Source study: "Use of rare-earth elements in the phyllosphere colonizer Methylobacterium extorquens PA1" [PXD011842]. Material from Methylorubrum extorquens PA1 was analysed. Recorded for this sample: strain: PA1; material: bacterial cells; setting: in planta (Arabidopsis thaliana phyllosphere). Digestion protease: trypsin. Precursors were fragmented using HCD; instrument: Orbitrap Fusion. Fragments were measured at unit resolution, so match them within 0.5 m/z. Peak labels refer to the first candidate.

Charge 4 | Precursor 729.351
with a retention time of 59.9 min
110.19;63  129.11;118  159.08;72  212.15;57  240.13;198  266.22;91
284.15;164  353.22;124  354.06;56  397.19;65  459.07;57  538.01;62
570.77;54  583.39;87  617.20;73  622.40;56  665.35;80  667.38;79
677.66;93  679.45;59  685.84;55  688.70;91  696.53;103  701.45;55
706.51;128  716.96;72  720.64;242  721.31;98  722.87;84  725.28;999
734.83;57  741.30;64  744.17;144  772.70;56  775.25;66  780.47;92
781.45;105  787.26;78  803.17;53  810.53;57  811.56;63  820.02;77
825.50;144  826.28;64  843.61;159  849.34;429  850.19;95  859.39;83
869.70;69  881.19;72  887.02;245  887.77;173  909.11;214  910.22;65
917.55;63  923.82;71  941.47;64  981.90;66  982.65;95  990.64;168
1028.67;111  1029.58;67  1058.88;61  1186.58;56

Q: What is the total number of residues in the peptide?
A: A total of 25 residues.

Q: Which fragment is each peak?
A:
- immonium H, 110.19
- y1-H2O or b2^2+, 129.11
- immonium W, 159.08
- b2-NH3, 240.13
- y2-H2O, 266.22
- y2, 284.15
- b3-NH3, 353.22
- y3, 397.19
- y4, 583.39
- b6-H2O, 667.38
- b12-H2O^2+, 677.66
- y5-NH3, 679.45
- y5, 696.53
- y18^3+, 706.51
- p-H2O^4+, 725.28
- y19^3+, 744.17
- y13^2+, 772.70
- b7-H2O, 780.47
- b7-NH3 or y20-H2O^3+, 781.45
- y6, 810.53
- y21^3+, 825.50
- y22^3+, 849.34
- y23^3+, 887.02
- b8-H2O, 917.55
- y7, 941.47
- y17^2+, 990.64
- y8, 1028.67
- y8 isotope, 1029.58
- y10, 1186.58

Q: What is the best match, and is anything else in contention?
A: QQLADELHYTGDKNDSASMNIWLHK (prob. 0.99)

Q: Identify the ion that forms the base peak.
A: It is p-H2O^4+ at m/z 725.28: the whole peptide after loss of water.

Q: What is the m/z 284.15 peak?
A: Assignment for m/z 284.15: y2, i.e. the last 2 residues (HK), charge 1+.

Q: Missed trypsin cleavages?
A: Missed cleavages: 1; C-terminal to K13.

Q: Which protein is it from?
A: DUF3597 domain-containing protein (KEC54_25235, A0AAX3WFK1), residues 99 to 123; number of other genes with the same peptide: 1.